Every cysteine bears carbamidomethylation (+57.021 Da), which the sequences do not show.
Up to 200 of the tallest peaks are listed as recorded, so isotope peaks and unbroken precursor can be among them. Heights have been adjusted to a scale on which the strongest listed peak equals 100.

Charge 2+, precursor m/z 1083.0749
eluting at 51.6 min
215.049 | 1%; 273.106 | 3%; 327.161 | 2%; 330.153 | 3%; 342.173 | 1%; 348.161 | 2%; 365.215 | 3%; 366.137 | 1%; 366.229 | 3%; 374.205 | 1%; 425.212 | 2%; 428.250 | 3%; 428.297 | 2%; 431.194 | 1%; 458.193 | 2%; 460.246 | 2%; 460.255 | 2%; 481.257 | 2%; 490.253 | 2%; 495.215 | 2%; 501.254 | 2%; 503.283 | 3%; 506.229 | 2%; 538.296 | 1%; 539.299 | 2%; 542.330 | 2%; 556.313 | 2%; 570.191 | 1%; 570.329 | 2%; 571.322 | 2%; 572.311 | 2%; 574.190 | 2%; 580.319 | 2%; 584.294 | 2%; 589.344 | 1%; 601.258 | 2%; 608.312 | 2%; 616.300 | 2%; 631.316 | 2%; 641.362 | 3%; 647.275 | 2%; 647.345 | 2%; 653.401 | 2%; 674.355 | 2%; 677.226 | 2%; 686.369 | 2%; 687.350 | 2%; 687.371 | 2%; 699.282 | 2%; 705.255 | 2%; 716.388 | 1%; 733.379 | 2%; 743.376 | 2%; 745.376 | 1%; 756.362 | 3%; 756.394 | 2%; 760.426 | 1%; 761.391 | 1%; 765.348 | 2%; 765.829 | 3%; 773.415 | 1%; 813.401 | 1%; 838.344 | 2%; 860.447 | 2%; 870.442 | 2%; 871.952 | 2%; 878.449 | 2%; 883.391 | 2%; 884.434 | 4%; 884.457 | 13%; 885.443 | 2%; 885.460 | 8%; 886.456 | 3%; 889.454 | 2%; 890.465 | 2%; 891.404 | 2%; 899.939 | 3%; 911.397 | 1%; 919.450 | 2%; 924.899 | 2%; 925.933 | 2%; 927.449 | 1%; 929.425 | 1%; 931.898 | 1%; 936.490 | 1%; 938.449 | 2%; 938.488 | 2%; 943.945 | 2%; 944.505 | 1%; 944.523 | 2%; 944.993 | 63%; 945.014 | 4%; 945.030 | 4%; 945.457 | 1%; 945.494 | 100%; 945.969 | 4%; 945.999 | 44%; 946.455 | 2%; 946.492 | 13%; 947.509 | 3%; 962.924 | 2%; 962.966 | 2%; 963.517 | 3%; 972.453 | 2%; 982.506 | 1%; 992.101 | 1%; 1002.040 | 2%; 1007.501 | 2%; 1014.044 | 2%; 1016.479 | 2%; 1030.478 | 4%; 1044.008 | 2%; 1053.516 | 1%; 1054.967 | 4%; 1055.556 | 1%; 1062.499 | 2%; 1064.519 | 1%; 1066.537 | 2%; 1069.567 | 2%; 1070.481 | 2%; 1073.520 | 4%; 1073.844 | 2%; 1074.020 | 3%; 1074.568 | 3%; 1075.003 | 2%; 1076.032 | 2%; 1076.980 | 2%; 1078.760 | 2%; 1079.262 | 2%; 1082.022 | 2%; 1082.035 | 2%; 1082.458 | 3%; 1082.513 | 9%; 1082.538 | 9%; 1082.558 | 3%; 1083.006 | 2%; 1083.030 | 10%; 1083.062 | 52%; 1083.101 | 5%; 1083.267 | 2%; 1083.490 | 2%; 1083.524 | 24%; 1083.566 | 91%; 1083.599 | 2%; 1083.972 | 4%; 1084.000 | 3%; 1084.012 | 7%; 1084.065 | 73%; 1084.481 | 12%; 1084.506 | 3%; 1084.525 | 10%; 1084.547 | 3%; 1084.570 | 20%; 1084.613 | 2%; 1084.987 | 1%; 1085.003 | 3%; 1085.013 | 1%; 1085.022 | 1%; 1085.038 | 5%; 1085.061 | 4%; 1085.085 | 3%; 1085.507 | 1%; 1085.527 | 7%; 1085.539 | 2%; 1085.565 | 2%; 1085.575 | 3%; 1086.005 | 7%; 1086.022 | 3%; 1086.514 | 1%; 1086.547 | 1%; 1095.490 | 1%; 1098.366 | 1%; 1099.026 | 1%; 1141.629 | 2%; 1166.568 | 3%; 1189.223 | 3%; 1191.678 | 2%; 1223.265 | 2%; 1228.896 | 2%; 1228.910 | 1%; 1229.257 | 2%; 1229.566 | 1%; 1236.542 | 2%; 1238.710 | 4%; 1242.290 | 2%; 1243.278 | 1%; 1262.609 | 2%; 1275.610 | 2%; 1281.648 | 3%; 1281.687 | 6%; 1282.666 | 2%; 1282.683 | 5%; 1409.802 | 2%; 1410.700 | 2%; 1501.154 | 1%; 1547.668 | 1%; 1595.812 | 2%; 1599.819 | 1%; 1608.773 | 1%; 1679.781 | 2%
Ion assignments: 460.246 y4, 745.376 y7, 945.494 y9, 1281.687 y13, 1595.812 y17, 944.993 y20^2+, 374.205 b3, 570.329 b5, 641.362 b6, 756.394 b7, 813.401 b8, 884.457 b9, 1069.567 y11-H2O, 584.294 y12-NH3^2+, 936.490 y20-NH3^2+, 542.330 a5, 1074.568 parent-NH3^2+, 1083.062 parent^2+, 885.460 b9 isotope, 886.456 b9 2nd isotope, 1282.683 y13 isotope
Proposed peptides: {"YIPPVADGAPPAATVLGDGIDR": "80%"}
Neutral mass: 2164.135 Da

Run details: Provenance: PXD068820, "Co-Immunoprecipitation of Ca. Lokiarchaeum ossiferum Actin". The biological source of the sample is Candidatus Lokiarchaeum ossiferum. Recorded for this sample: material: formaldehyde-crosslinked cell lysate; treatment: IgG beads (control); extract: immunoprecipitation, on-bead digest. The protein sample was treated with trypsin for digestion. The instrument in this experiment was timsTOF HT.